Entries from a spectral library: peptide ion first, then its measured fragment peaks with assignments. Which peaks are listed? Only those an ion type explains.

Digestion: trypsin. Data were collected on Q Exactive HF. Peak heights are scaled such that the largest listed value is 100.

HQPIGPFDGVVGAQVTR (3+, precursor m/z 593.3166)
x=101.071 | relInt=13 | assignment=imm(Q),
x=120.081 | relInt=19 | assignment=imm(F),
x=143.117 | relInt=7 | assignment=int(IG-28),
x=171.112 | relInt=8 | assignment=int(IG),
x=173.128 | relInt=6 | assignment=int(VT-28),
x=175.118 | relInt=17 | assignment=y1,
x=201.122 | relInt=10 | assignment=int(VT),
x=257.123 | relInt=6 | assignment=int(GAQ),
x=266.124 | relInt=14 | assignment=b2,
x=276.166 | relInt=7 | assignment=y2,
x=315.671 | relInt=5 | assignment=b6^2+,
x=365.712 | relInt=7 | assignment=y7^2+,
x=417.175 | relInt=13 | assignment=int(GPFD),
x=476.259 | relInt=16 | assignment=b4,
x=503.291 | relInt=7 | assignment=y4,
x=533.280 | relInt=25 | assignment=b5,
x=574.330 | relInt=14 | assignment=y5,
x=631.349 | relInt=100 | assignment=y6,
x=730.417 | relInt=63 | assignment=y7,
x=949.449 | relInt=41 | assignment=b9,
x=1048.516 | relInt=17 | assignment=b10
Match probability: 0.99

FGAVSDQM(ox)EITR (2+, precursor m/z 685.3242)
x=120.081 | relInt=43 | assignment=imm(F),
x=143.118 | relInt=15 | assignment=int(AV-28),
x=171.113 | relInt=10 | assignment=int(AV),
x=175.119 | relInt=27 | assignment=y1,
x=187.108 | relInt=4 | assignment=int(VS),
x=205.097 | relInt=86 | assignment=b2,
x=228.134 | relInt=4 | assignment=int(GAV),
x=276.134 | relInt=100 | assignment=b3,
x=276.166 | relInt=15 | assignment=y2,
x=347.208 | relInt=25 | assignment=a4,
x=375.203 | relInt=4 | assignment=b4,
x=389.250 | relInt=4 | assignment=y3,
x=498.225 | relInt=4 | assignment=y8^2+,
x=518.292 | relInt=9 | assignment=y4,
x=665.329 | relInt=5 | assignment=y5,
x=729.386 | relInt=12 | assignment=y6-64,
x=793.387 | relInt=16 | assignment=y6,
x=844.415 | relInt=14 | assignment=y7-64,
x=908.415 | relInt=22 | assignment=y7,
x=931.447 | relInt=76 | assignment=y8-64,
x=977.433 | relInt=5 | assignment=y8-18,
x=995.444 | relInt=97 | assignment=y8,
x=1030.516 | relInt=11 | assignment=y9-64,
x=1094.514 | relInt=19 | assignment=y9,
x=1101.555 | relInt=5 | assignment=y10-64,
x=1158.575 | relInt=5 | assignment=y11-64,
x=1165.557 | relInt=9 | assignment=y10,
x=1222.569 | relInt=5 | assignment=y11
Match probability: 0.99

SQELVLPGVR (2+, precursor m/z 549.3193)
x=112.087 | relInt=11 | assignment=imm(R-17),
x=158.092 | relInt=10 | assignment=y1-17,
x=175.118 | relInt=63 | assignment=y1,
x=185.164 | relInt=19 | assignment=int(LV-28),
x=199.071 | relInt=22 | assignment=b2-17,
x=213.159 | relInt=17 | assignment=int(LV),
x=216.097 | relInt=77 | assignment=b2,
x=328.113 | relInt=16 | assignment=b3-17,
x=345.139 | relInt=40 | assignment=b3,
x=411.233 | relInt=15 | assignment=y4-17,
x=428.260 | relInt=53 | assignment=y4,
x=458.223 | relInt=11 | assignment=b4,
x=541.344 | relInt=59 | assignment=y5,
x=640.412 | relInt=61 | assignment=y6,
x=753.495 | relInt=61 | assignment=y7,
x=882.537 | relInt=100 | assignment=y8
Match probability: 0.99

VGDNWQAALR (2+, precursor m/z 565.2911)
x=129.102 | relInt=13 | assignment=a2,
x=157.097 | relInt=27 | assignment=b2,
x=159.091 | relInt=49 | assignment=imm(W),
x=175.119 | relInt=47 | assignment=y1,
x=230.077 | relInt=8 | assignment=int(DN),
x=272.123 | relInt=14 | assignment=b3,
x=287.098 | relInt=11 | assignment=int(GDN),
x=288.202 | relInt=21 | assignment=y2,
x=359.239 | relInt=35 | assignment=y3,
x=386.166 | relInt=6 | assignment=b4,
x=430.276 | relInt=79 | assignment=y4,
x=473.177 | relInt=7 | assignment=int(GDNW),
x=507.242 | relInt=14 | assignment=y9-17^2+,
x=541.308 | relInt=16 | assignment=y5-17,
x=556.777 | relInt=22 | assignment=precursor-17^2+,
x=558.334 | relInt=100 | assignment=y5,
x=744.413 | relInt=57 | assignment=y6,
x=858.455 | relInt=32 | assignment=y7,
x=973.481 | relInt=19 | assignment=y8,
x=1013.477 | relInt=11 | assignment=y9-17,
x=1030.504 | relInt=71 | assignment=y9
Match probability: 0.99